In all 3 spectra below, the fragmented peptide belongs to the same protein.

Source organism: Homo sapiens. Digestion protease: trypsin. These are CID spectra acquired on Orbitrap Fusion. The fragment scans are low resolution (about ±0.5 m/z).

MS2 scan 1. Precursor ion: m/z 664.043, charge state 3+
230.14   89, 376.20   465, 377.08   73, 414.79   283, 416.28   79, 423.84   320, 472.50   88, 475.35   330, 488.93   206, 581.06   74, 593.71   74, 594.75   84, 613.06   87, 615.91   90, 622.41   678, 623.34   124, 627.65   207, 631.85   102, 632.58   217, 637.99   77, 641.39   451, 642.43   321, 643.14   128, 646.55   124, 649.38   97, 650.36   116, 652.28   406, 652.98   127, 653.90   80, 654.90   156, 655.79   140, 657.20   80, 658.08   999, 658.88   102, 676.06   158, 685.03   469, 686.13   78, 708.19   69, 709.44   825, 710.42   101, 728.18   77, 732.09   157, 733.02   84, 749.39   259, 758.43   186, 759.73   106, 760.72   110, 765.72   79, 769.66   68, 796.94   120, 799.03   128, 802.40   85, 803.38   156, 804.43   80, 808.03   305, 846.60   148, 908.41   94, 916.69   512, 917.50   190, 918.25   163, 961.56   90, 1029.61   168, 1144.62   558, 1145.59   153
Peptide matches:
* [TMT6plex]-WTASQLLDHSFVK[TMT6plex] 99%
Interpreted peaks:
376.20,y1
377.08,y1 13C
416.28,b1
423.84,y5^2
475.35,y2
594.75,y8^2
622.41,y3
623.34,y3 13C
632.58,b9-H2O^2
641.39,b9^2
649.38,y9-H2O^2
658.08,prec-H2O^3
676.06,b10-H2O^2
685.03,b10^2
709.44,y4
710.42,y4 13C
749.39,b11-H2O^2
758.43,b11^2
799.03,b12-H2O^2
803.38,b5
804.43,b5 13C
808.03,b12^2
846.60,y5
961.56,y6
1029.61,b7
1144.62,b8
1145.59,b8 13C

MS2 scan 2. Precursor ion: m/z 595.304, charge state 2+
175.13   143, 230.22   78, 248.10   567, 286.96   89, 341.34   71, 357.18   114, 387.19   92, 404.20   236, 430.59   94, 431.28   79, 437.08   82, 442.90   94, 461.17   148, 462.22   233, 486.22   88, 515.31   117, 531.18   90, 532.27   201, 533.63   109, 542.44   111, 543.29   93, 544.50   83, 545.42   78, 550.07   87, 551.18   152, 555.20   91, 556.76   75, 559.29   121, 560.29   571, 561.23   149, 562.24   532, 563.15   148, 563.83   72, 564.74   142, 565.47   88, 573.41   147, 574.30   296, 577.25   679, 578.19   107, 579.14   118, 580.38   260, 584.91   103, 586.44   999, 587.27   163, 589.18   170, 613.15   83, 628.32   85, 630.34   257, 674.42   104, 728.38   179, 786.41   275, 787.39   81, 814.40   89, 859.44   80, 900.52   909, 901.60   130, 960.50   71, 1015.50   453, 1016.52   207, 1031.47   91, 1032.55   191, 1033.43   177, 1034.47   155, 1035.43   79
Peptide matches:
* [TMT6plex]-GSSVPENDR 99%
Interpreted peaks:
175.13,y1
387.19,y3-NH3
404.20,y3
461.17,b3
560.29,b4
561.23,b4 13C
586.44,prec-H2O^2
630.34,y5
786.41,b6
787.39,b6 13C
900.52,b7
901.60,b7 13C
1015.50,b8
1016.52,b8 13C

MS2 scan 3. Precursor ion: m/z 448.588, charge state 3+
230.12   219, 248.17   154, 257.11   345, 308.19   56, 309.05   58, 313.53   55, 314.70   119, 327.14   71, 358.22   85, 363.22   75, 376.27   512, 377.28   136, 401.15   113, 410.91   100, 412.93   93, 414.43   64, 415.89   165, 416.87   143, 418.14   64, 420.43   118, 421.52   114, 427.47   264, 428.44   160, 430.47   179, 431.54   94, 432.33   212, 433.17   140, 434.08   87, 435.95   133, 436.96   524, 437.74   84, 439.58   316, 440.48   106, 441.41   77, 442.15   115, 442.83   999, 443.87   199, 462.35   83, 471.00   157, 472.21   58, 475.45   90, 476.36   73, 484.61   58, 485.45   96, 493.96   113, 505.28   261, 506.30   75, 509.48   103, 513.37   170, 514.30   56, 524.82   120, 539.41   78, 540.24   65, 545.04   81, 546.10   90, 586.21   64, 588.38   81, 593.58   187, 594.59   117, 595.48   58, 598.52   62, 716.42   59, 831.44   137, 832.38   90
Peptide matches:
* [TMT6plex]-FQPNDHK[TMT6plex] 99%
Interpreted peaks:
257.11,y2^2
314.70,y3^2
376.27,y1
420.43,y5^2
442.83,prec-H2O^3
505.28,b2
506.30,b2 13C
513.37,y2
514.30,y2 13C
716.42,b4
831.44,b5
832.38,b5 13C

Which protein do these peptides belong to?
Mitogen-activated protein kinase kinase kinase 4 (MAP3K4, Q9Y6R4).